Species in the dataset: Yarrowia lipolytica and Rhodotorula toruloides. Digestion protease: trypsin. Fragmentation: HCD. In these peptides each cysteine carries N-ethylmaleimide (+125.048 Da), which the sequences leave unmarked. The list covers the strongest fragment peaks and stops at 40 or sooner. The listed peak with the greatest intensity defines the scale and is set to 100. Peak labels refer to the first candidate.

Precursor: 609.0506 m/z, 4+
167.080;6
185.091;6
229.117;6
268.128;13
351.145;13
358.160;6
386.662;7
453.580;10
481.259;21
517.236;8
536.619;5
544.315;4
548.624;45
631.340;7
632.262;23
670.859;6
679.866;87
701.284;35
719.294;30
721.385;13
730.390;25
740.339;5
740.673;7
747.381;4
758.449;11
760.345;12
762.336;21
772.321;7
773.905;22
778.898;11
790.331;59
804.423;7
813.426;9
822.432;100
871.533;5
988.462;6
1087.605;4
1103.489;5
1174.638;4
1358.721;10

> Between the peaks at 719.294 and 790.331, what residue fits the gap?
Peak-to-peak difference 71.037; matches alanine (A), residue mass 71.037.

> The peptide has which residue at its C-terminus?
Lysine (K)

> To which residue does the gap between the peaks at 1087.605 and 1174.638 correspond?
Gap: 87.033 | Match: serine (S) | Residue mass: 87.032

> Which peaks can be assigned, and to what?
y5	544.315
y7	758.449
y8	871.533
y10	1087.605
y11	1174.638
y12^2	631.340
y13	1358.721
y13^2	679.866
y13^3	453.580
y14^2	730.390
y15^2	773.905
y16^2	822.432
y16^3	548.624
b5	517.236
b6	632.262
b7	719.294
b8	790.331
y13-18^2	670.859
y14-18^2	721.385
y16-18^2	813.426
b7-18	701.284
b7-18^2	351.145
b8-18	772.321
b8-18^2	386.662
a8	762.336
internal PS-18	167.080
internal PS	185.091

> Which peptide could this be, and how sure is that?
RGDSTDSAPSTPSSSEITIRGPSK
Conf.: 99%